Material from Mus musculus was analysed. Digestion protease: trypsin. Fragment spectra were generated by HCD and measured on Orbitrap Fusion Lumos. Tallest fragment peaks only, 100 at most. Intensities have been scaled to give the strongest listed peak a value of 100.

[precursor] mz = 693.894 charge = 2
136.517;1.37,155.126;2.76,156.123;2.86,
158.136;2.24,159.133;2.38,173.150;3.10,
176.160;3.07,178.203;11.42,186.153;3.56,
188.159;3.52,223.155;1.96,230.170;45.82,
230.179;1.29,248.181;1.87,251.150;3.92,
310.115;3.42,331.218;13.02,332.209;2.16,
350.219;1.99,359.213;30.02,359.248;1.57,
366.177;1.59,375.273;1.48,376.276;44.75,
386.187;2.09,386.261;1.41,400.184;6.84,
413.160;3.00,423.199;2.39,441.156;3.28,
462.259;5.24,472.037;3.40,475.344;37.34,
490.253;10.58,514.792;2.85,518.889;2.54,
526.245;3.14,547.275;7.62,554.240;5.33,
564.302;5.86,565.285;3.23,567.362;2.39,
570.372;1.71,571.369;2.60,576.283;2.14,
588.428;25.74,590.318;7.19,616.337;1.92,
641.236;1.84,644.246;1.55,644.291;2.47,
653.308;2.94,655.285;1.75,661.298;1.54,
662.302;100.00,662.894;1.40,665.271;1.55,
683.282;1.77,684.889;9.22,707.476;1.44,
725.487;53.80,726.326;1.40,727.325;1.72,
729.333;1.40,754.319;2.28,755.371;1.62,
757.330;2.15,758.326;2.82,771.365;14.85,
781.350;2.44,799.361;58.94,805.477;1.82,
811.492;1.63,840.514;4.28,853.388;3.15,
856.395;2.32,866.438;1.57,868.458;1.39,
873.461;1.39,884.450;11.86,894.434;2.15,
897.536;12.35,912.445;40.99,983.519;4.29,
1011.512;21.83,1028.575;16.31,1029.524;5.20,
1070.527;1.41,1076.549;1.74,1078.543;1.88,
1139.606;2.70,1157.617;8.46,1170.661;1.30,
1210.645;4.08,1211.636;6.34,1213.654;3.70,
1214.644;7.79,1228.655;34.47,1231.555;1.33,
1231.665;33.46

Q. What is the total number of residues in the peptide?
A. 8 residues in total.

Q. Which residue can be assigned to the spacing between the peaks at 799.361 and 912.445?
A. The residue mass of leucine or isoleucine (L/I) is 113.084, which matches the gap of 113.084.

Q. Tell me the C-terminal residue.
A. Lysine, K.

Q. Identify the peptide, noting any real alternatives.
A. [+229.1629]-EMGDHLVK[+229.1629] (99%)

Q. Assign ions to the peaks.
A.
223.155  internal HL-CO
230.170  intact tag
251.150  internal HL
310.115  internal GDH
331.218  a1
350.219  internal HLV
359.213  b1
359.248  y1-NH3
366.177  internal DHL
376.276  y1
400.184  b5++
423.199  internal GDHL
441.156  internal MGDH
462.259  a2
475.344  y2
490.253  b2
514.792  y7++
547.275  b3
588.428  y3
644.291  b4-H2O
662.302  b4
684.889  parent-H2O++
707.476  y4-H2O
725.487  y4
771.365  a5
781.350  b5-H2O
799.361  b5
840.514  y5
884.450  a6
894.434  b6-H2O
897.536  y6
912.445  b6
983.519  a7
1011.512  b7
1028.575  y7

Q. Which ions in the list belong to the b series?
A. b1, b2, b3, b4, b5, b6 and b7.

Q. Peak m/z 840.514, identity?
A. The identity of the m/z 840.514 peak is y5: the last 5 residues (DHLVK), charge 1+.

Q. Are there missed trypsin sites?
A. The peptide contains none.

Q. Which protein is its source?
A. 4-hydroxyphenylpyruvate dioxygenase (Hpd, P49429), residues 81 to 88.